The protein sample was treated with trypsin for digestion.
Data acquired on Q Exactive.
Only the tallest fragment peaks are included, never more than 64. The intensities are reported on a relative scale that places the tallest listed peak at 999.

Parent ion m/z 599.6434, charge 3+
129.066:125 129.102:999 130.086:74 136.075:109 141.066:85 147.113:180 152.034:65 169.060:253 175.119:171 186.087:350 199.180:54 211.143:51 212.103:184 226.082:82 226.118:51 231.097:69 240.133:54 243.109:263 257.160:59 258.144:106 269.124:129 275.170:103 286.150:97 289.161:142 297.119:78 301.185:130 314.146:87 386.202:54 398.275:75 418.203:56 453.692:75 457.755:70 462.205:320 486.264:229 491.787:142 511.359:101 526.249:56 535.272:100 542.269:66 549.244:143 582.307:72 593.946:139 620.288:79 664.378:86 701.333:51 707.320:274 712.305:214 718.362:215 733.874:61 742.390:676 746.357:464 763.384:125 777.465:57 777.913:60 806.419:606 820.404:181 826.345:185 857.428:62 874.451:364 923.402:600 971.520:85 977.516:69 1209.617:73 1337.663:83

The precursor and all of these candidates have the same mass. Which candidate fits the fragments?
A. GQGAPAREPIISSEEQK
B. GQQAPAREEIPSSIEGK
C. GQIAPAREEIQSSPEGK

Candidate A. b and y ions matched: 12 for A, 5 for B and 3 for C.

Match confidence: high
Annotated peaks: y1-H2O 129.102; y1-NH3 130.086; y1 147.113; b2-NH3 169.060; b2 186.087; b3-NH3 226.082; internal GAP 226.118; internal APA 240.133; b3 243.109; y2-H2O 257.160; y2-NH3 258.144; y2 275.170; a4 286.150; b4-NH3 297.119; b4 314.146; y3-H2O 386.202; y5 620.288; internal PAREPI 664.378; y6 707.320; y13-NH3++ 733.874; y13++ 742.390; y14++ 777.913; y15++ 806.419; y7 820.404; b10 977.516
Likely co-fragmented peptide: RQQEGFKPNYMENR, charge 3, m/z 599.62; its peaks: y1 175.119; y2 289.161; y3 418.203; b4 542.269; y4 549.244; y5 712.305; b6 746.357; y6 826.345; b7 874.451; y7 923.402